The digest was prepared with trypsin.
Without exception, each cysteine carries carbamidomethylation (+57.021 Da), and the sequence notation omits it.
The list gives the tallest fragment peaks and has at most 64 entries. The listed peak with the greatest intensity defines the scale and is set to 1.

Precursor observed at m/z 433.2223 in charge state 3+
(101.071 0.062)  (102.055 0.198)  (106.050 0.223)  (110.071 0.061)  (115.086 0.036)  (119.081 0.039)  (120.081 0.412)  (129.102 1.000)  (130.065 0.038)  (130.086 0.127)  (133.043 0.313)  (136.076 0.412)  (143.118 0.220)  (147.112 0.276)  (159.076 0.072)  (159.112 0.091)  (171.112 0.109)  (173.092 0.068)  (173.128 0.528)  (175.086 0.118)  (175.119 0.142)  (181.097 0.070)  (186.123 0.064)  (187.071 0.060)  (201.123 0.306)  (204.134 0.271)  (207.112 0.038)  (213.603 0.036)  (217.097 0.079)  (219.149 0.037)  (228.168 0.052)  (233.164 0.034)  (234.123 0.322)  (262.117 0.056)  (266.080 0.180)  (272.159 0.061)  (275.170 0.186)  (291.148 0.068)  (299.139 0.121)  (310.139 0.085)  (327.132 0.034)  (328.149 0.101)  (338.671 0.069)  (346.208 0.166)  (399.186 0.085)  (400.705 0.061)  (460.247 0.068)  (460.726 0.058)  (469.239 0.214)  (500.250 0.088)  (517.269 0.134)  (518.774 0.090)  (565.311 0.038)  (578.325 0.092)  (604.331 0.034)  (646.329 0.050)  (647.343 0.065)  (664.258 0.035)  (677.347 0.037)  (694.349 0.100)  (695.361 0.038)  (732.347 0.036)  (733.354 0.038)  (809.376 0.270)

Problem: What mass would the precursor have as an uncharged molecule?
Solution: Take the m/z, subtract 1.00728, multiply what remains by 3, and you get 1296.645 Da.

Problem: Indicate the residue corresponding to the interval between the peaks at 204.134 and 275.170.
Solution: For a gap of 71.036, the match is alanine (A), with residue mass 71.037.

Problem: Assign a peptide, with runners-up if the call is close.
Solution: NFVKYEGNAAGK
Assignment confidence: very high

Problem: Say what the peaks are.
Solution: {"147.112": "y1 +K", "204.134": "y2 +G", "275.170": "y3 +A", "346.208": "y4 +A", "460.247": "y5 +N", "517.269": "y6 +G", "809.376": "y8 +YE", "469.239": "y9^2 +K", "518.774": "y10^2 +V", "262.117": "b2 +NF", "129.102": "y1-H2O", "130.086": "y1-NH3", "186.123": "y2-H2O", "500.250": "y6-NH3", "460.726": "y9-NH3^2", "234.123": "a2", "102.055": "immonium E", "120.081": "immonium F", "136.076": "immonium Y"}

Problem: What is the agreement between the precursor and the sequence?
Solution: From the calculated m/z, 433.2227, an error of -0.9 ppm follows.

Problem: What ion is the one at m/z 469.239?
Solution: For m/z 469.239, the assignment is y9^2: the last 9 residues (KYEGNAAGK), charge 2+.

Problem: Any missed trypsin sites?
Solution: The chain stayed uncut after K4, which makes 1.

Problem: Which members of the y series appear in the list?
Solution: y1, y2, y3, y4, y5, y6, y8, y9 and y10.